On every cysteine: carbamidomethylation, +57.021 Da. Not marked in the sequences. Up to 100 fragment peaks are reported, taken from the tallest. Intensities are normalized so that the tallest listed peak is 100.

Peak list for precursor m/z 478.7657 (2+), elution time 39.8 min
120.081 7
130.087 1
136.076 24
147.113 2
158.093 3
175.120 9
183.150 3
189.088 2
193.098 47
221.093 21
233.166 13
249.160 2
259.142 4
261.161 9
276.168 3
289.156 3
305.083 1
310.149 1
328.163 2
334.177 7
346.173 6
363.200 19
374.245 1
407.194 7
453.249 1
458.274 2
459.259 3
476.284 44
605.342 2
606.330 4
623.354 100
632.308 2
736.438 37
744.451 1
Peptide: GYIFLSTR (confidence 99%)
PTMs: none
Chemical formula: C45H69N11O12
Theoretical neutral mass: 955.5127 Da
Bond coverage: 6 of 7
Measured neutral mass: 955.517 Da
Peak assignments:
imm. F: 120.081
imm. Y: 136.076
y1-NH3: 158.093
y1: 175.120
int. ST: 189.088
a2: 193.098
b2: 221.093
int. IF-CO: 233.166
y2-NH3: 259.142
int. IF: 261.161
y2: 276.168
b3: 334.177
y3-NH3: 346.173
y3: 363.200
int. IFL: 374.245
y4-H2O: 458.274
y4-NH3: 459.259
y4: 476.284
y5-H2O: 605.342
y5-NH3: 606.330
y5: 623.354
y6: 736.438

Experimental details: The analysed material came from Homo sapiens. Fragmentation technique: HCD.